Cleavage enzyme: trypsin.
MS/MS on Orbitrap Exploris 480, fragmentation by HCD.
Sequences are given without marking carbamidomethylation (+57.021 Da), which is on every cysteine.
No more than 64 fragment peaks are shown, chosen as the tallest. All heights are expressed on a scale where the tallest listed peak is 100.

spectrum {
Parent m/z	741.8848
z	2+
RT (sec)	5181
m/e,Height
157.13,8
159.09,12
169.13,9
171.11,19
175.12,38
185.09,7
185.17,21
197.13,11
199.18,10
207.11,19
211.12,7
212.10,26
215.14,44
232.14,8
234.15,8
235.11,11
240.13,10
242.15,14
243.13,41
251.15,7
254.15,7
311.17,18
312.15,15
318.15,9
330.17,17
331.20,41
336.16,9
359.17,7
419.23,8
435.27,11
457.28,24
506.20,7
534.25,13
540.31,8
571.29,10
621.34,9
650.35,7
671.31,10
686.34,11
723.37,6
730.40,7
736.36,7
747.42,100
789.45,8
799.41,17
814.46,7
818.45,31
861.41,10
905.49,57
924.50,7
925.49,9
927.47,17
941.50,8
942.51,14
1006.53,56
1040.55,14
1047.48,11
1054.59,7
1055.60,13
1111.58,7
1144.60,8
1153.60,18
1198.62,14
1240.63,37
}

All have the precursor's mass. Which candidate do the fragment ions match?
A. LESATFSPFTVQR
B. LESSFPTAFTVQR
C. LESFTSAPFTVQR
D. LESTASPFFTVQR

Option: C; peptide: LESFTSAPFTVQR. Ion types: b and y; matched: 8 for A, 6 for B, 10 for C and 7 for D.

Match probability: 0.99
Labelled peaks:
y(6): 747.42
y(8): 905.49
y(9): 1006.53
a(2): 215.14
b(2): 243.13
y(1): 175.12
y(11): 1240.63
y(7): 818.45
int SF-CO: 207.11
y(10): 1153.60
b(3): 330.17
b(3)-H2O: 312.15
int SF: 235.11
int SFT: 336.16
int SFT-H2O: 318.15
b(7): 736.36